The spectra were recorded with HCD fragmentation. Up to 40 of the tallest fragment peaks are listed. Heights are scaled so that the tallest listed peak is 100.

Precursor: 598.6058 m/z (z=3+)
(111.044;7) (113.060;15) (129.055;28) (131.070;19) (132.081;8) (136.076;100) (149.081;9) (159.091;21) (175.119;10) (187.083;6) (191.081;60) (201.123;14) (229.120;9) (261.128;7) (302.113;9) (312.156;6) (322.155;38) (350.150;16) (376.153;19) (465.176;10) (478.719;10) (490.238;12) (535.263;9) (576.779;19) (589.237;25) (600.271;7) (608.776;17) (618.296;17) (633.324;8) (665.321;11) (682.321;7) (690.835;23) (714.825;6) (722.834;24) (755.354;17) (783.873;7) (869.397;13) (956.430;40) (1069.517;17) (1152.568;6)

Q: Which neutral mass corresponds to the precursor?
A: 1792.796 Da. Working: subtract the proton mass 1.00728 from the m/z, then multiply by 3.

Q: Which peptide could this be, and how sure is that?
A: YWDIM[Oxidation]ISNHQNSNR
Probability: 0.99

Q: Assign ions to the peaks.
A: 136.08 -> Y immonium | 159.09 -> W immonium | 175.12 -> y1+ | 201.12 -> IS internal | 229.12 -> DI internal | 261.13 -> IM[Oxidation] internal | 302.11 -> WD internal | 322.16 -> a2+ | 350.15 -> b2+ | 376.15 -> DIM[Oxidation] internal | 465.18 -> b3+ | 478.72 -> y8++ | 490.24 -> y4+ | 535.26 -> y9++ | 576.78 -> y10-CH4SO++ | 600.27 -> y10-NH3++ | 608.78 -> y10++ | 618.30 -> y5+ | 633.32 -> y11-CH4SO++ | 665.32 -> y11++ | 690.84 -> y12-CH4SO++ | 722.83 -> y12++ | 755.35 -> y6+ | 869.40 -> y7+ | 956.43 -> y8+ | 1069.52 -> y9+

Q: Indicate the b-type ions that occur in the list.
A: b2 and b3.

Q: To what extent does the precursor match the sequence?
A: With a calculated m/z of 598.6056, the error comes to +0.3 ppm.

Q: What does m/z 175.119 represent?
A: The peak at m/z 175.119 belongs to y1+, i.e. the last residue (R), charge 1+.